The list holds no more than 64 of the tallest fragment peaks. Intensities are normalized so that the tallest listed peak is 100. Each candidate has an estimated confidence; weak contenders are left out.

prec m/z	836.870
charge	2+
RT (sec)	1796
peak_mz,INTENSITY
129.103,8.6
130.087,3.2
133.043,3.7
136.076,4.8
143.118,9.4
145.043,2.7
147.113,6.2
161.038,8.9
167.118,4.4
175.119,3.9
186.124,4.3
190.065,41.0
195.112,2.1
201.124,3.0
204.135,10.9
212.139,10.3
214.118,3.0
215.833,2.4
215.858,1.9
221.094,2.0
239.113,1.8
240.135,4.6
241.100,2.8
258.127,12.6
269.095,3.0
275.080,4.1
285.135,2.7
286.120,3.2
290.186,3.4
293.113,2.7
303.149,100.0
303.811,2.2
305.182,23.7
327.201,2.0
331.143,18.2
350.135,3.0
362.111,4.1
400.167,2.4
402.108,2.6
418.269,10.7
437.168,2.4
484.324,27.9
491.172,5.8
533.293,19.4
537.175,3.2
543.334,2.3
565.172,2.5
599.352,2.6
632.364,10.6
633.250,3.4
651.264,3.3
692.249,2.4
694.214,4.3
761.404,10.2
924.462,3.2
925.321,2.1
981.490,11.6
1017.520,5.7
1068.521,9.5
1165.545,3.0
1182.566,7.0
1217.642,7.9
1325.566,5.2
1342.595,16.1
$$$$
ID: (+57.02)-C(+57.02)IC(+57.02)NSGYEVDITGK (toss-up)
Neutral mass: 1671.725 Da
Matched peaks:
303.149 → a2
190.065 → a1
305.182 → y3
533.293 → y5
331.143 → b2
1342.595 → y12
981.490 → y9
204.135 → y2
418.269 → y4
632.364 → y6
761.404 → y7
1068.521 → y10
129.103 → y1-H2O
1182.566 → y11
147.113 → y1
491.172 → b3
1325.566 → y12-NH3
136.076 → Imm-Y
186.124 → y2-H2O
275.080 → internal C(+57.02)N
362.111 → internal C(+57.02)NS
133.043 → Imm-C(cam)
130.087 → y1-NH3
924.462 → y8
1165.545 → y11-NH3
350.135 → internal GYE
293.113 → internal YE
437.168 → internal SGYE
692.249 → b5
221.094 → internal GY

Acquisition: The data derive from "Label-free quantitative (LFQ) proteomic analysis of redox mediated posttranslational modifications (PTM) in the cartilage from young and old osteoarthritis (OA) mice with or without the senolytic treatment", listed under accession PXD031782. The biological source of the sample is Mus musculus. The study asks whether intra-articular senolytic treatment (UBX0101, a p53/MDM2 interaction inhibitor) changes oxidative post-translational modifications (advanced glycation and lipoxidation end products) and protein abundance in knee joint cartilage of young and aged mice with surgically induced osteoarthritis. Young (10 week) and aged (19 month) male mice received anterior cruciate ligament transection and then vehicle or UBX0101 injections, and cartilage proteins were analysed by label-free proteomics. Sample details: strain: C57BL/6; material: knee joint cartilage; health: osteoarthritis (anterior cruciate ligament transection). Digest: trypsin. Instrument for these spectra: Q Exactive HF.